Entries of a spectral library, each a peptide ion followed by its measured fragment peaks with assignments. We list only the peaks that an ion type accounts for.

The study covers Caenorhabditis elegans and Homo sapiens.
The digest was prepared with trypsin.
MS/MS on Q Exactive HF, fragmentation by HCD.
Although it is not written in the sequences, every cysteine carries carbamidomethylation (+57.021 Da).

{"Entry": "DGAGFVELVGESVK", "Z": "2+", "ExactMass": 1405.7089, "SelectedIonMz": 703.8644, "productMz": [101.071, 102.056, 120.081, 129.066, 129.102, 130.086, 145.061, 147.113, 169.098, 173.056, 177.103, 185.166, 187.072, 187.108, 201.123, 205.098, 213.160, 216.098, 229.119, 244.093, 301.114, 333.213, 420.189, 448.183, 519.280, 618.345, 731.434, 842.461, 860.476, 959.543, 1163.631], "rel": [1711, 1403, 10000, 914, 3884, 2913, 951, 4309, 962, 4780, 1088, 1161, 1029, 1149, 1770, 1272, 883, 3184, 1713, 2876, 2654, 2075, 1439, 1393, 4216, 2308, 2308, 1019, 4124, 4175, 1072], "ann": ["int(GA-CO)", "imm E", "imm F", "int(GA)", "y1-H2O+", "y1-NH3+", "a2+", "y1+", "int(SV-H2O)", "b2+", "int(GF-CO)", "int(LV-CO)", "int(GE)", "int(SV)", "int(VE-CO)", "int(GF)", "int(LV)", "a3+", "int(VE)", "b3+", "b4+", "y3+", "a5+", "b5+", "y5+", "y6+", "y7+", "y8-H2O+", "y8+", "y9+", "y11+"]}
Estimated confidence: confident

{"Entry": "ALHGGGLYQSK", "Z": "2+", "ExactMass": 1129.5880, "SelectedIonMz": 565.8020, "productMz": [84.045, 84.081, 86.097, 101.072, 101.108, 110.072, 129.103, 130.087, 136.076, 143.118, 147.113, 157.134, 171.113, 195.090, 216.098, 216.135, 223.154, 234.146, 251.151, 285.155, 292.132, 304.178, 322.188, 344.191, 345.176, 362.202, 464.735, 465.231, 473.741, 606.342, 752.395, 809.418, 946.472], "rel": [1107, 3136, 4499, 1668, 632, 10000, 4412, 2358, 2573, 1353, 4102, 1882, 958, 1383, 513, 731, 648, 2307, 1609, 505, 609, 1271, 2107, 731, 990, 575, 642, 496, 5966, 1359, 543, 2934, 550], "ann": ["imm Q-NH3", "imm K-NH3", "imm L/I", "imm Q", "imm K", "imm H", "y1-H2O+", "y1-NH3+", "imm Y", "int(GL-CO)", "y1+", "a2+", "int(GL)", "int(HG)", "int(QS)", "y2-H2O+", "int(LH-CO)", "y2+", "int(LH)", "int(GGGL)", "int(YQ)", "b3-H2O+", "b3+", "y3-H2O+", "y3-NH3+", "y3+", "y9-H2O++", "y9-NH3++", "y9++", "b7+", "y7+", "y8+", "y9+"]}
Estimated confidence: confident